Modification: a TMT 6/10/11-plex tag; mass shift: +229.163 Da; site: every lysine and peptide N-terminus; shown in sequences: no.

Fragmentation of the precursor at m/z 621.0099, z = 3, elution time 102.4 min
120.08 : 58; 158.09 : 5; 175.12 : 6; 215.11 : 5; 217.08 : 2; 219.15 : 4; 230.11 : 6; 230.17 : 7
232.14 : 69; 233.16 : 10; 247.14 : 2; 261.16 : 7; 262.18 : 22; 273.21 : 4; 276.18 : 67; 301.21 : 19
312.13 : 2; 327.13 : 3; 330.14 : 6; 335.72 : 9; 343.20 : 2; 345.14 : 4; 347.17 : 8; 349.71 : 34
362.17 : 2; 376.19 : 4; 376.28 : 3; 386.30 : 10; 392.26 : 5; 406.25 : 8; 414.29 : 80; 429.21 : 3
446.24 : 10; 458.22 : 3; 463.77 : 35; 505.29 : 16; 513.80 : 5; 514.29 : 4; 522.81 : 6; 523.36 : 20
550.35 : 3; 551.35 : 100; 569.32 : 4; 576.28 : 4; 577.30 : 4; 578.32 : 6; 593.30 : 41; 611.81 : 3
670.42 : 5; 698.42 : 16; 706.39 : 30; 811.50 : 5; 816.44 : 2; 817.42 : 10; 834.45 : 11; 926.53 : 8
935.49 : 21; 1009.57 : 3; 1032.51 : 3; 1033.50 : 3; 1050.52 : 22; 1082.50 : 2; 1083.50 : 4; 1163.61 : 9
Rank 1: ALHFLDTQIFVDGR - 99%
Error: -1.0 ppm
Matched intensity: 92%
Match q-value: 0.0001
Neutral mass: 1860.008 Da
Fragment assignments:
  175.12 y1 +R
  232.14 y2 +G
  347.17 y3 +D
  446.24 y4 +V
  593.30 y5 +F
  706.39 y6 +I
  834.45 y7 +Q
  935.49 y8 +T
  1050.52 y9 +D
  1163.61 y10 +L
  301.21 b1 +A
  414.29 b2 +L
  551.35 b3 +H
  276.18 b3++
  698.42 b4 +F
  349.71 b4++
  811.50 b5 +L
  406.25 b5++
  926.53 b6 +D
  463.77 b6++
  514.29 b7++ +T
  578.32 b8++ +Q
  158.09 y1-NH3
  215.11 y2-NH3
  330.14 y3-NH3
  429.21 y4-NH3
  576.28 y5-NH3
  816.44 y7-H2O
  817.42 y7-NH3
  1032.51 y9-H2O
  1033.50 y9-NH3
  1009.57 b7-H2O
  505.29 b7-H2O++
  569.32 b8-H2O++
  273.21 a1
  386.30 a2
  523.36 a3
  670.42 a4
  217.08 int DT
  219.15 int FV-CO
  230.11 int TQ
  233.16 int FL-CO
  247.14 int FV
  261.16 int FL
  327.13 int DTQ-H2O
  343.20 int TQI
  345.14 int DTQ
  362.17 int FVD
  376.19 int FLD
  458.22 int LDTQ
  120.08 immonium F
  230.17 intact tag

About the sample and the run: This one is from Drosophila melanogaster. Conditions of this sample: run type: fraction series; strain: w1118; material: thorax (skeletal muscle), male; mixed conditions: age 1 week and 8 weeks; fraction: 6. enzyme=trypsin. Instrument = Orbitrap Fusion; fragmentation = HCD.